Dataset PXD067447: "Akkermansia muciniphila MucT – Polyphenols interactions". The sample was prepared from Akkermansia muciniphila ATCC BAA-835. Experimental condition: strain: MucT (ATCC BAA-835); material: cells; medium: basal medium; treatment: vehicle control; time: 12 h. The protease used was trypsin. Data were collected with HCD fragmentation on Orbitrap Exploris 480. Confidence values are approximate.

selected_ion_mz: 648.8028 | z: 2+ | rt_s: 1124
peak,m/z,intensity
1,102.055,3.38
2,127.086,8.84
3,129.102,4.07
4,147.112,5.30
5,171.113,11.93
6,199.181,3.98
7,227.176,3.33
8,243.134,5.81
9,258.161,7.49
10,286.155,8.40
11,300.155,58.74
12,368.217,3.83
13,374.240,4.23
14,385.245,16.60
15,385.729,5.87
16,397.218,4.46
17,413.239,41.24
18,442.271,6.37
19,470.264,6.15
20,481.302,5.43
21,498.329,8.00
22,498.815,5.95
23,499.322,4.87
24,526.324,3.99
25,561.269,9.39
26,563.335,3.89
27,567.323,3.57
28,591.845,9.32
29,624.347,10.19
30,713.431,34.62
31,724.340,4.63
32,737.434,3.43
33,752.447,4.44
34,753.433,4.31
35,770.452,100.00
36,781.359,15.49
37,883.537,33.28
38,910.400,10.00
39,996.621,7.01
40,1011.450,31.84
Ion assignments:
- y6, 561.27
- y7, 724.34
- y8, 781.36
- y9, 910.40
- y10, 1011.45
- b2, 286.16
- a2, 258.16
- imm E, 102.06
Sequences that fit:
1) VWTEGYGTGNGR: 90%
Molecular formula: C56H81N17O19
Theoretical neutral mass: 1295.5895 Da
Precursor mass error: +1.2 ppm
Explained intensity: 17%
Backbone bonds with an ion: 5 of 11
Protein's organism: Akkermansia muciniphila
Residues the ladder does not order: V1-W2, G7-R12
Probable second peptide in the scan: IGELIGPGGKNIK [z=2] - y1 147.11, b2 171.11, b3 300.16, y3 374.24, b4 413.24, b5 526.32, y7 713.43, y8 770.45, y9 883.54, y10 996.62